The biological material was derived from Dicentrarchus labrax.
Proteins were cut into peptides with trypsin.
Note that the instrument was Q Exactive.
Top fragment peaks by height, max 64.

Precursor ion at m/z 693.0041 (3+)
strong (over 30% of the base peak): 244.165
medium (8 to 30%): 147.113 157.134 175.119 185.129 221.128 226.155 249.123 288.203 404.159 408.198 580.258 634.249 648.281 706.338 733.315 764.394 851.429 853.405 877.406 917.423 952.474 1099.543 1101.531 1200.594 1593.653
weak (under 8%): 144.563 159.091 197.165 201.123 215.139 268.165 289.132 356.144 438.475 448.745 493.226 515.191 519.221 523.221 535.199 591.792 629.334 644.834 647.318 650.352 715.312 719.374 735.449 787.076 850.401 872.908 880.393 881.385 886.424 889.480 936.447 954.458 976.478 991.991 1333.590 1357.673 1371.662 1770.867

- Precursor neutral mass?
  From (m/z − 1.00728) × 3 we get 2075.990 Da.

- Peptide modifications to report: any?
  Yes, this peptide has carbamidomethylation on C13.

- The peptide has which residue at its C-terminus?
  K, that is, lysine.

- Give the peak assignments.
  147.113 is y1, 226.155 is y2-H2O, 244.165 is y2, 404.159 is internal-C[Carbamidomethyl]KD, 519.221 is internal-TEC[Carbamidomethyl]K, 591.792 is b10-H2O++, 647.318 is y5, 706.338 is b6, 853.405 is b7, 877.406 is y7, 881.385 is y14-NH3++, 917.423 is b15++, 936.447 is b8-H2O, 954.458 is b8, 976.478 is y8, 1101.531 is b9, 1200.594 is b10, 1371.662 is y11

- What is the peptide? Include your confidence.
  KIGDEYFTFVTEC[Carbamidomethyl]KDPK (prob. 98%)